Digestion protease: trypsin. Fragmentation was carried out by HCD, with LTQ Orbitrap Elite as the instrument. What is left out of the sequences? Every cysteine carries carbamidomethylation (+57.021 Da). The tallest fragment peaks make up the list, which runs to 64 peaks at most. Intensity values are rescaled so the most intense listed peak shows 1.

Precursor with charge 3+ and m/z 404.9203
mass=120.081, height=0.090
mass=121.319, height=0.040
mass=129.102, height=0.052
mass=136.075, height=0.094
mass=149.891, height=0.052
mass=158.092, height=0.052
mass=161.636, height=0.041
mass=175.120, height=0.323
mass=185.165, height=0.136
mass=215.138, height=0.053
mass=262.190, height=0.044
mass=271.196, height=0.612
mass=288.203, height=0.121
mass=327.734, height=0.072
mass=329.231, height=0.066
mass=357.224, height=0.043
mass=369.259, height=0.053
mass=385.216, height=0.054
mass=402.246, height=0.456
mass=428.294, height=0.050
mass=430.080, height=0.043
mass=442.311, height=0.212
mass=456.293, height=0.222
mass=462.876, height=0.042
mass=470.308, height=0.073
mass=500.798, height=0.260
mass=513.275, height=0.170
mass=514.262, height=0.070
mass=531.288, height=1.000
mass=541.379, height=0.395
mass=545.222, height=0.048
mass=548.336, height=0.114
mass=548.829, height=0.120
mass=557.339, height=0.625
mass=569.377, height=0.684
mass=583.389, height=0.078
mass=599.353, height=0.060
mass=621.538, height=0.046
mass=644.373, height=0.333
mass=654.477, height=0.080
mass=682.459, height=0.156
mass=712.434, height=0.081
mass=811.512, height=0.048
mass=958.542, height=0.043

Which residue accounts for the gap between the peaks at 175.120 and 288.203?
With a residue mass of 113.084, leucine or isoleucine (L/I) matches the gap of 113.083.

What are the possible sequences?
VLRSILENLR, 0.99

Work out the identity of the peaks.
158.09: y1-NH3 | 175.12: y1 | 185.17: a2 | 288.20: y2 | 357.22: int LRS | 369.26: b3 | 385.22: y3-NH3 | 402.25: y3 | 456.29: b4 | 470.31: int LRSI | 500.80: y8²⁺ | 513.28: y4-H2O | 514.26: y4-NH3 | 531.29: y4 | 541.38: a5 | 548.34: y9-H2O²⁺ | 548.83: y9-NH3²⁺ | 557.34: y9²⁺ | 569.38: b5 | 644.37: y5 | 682.46: b6 | 811.51: b7

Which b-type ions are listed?
b3, b4, b5, b6 and b7.

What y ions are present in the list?
y1, y2, y3, y4, y5, y8 and y9.

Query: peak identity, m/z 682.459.
m/z 682.459 is due to b6, that is, the first 6 residues (VLRSIL), charge 1+.